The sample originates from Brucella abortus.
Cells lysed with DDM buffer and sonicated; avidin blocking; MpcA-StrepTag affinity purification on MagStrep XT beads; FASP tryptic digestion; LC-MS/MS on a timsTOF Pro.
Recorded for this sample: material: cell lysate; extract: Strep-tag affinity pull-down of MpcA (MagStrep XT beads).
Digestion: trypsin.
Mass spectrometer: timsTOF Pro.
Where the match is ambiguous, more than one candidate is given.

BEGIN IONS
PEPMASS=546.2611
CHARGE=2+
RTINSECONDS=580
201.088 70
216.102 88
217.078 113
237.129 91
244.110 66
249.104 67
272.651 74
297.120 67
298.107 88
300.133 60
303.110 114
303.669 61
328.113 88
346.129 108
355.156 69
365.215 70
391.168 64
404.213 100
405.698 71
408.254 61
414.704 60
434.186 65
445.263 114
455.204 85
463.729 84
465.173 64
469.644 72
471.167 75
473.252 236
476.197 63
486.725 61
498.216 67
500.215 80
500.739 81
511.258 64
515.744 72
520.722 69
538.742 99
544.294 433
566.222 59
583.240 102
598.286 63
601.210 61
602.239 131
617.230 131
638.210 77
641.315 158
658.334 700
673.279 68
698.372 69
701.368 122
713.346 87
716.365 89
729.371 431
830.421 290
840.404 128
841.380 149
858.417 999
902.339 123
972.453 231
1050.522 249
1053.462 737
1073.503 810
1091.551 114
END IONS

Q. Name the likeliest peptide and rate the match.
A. KIC[Carbamidomethyl]AANAENT
Estimated confidence: 0.99

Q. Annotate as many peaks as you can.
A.
m/z 434.186: y4
m/z 473.252: b4
m/z 544.294: b5
m/z 272.651: b5^2+
m/z 658.334: b6
m/z 729.371: b7
m/z 858.417: b8
m/z 972.453: b9
m/z 486.725: b9^2+
m/z 217.078: y2-NH3
m/z 346.129: y3-NH3
m/z 602.239: y6-NH3
m/z 673.279: y7-NH3
m/z 641.315: b6-NH3
m/z 840.404: b8-H2O
m/z 841.380: b8-NH3
m/z 830.421: a8
m/z 201.088: int(AE)
m/z 303.110: int(C[Carbamidomethyl]AA)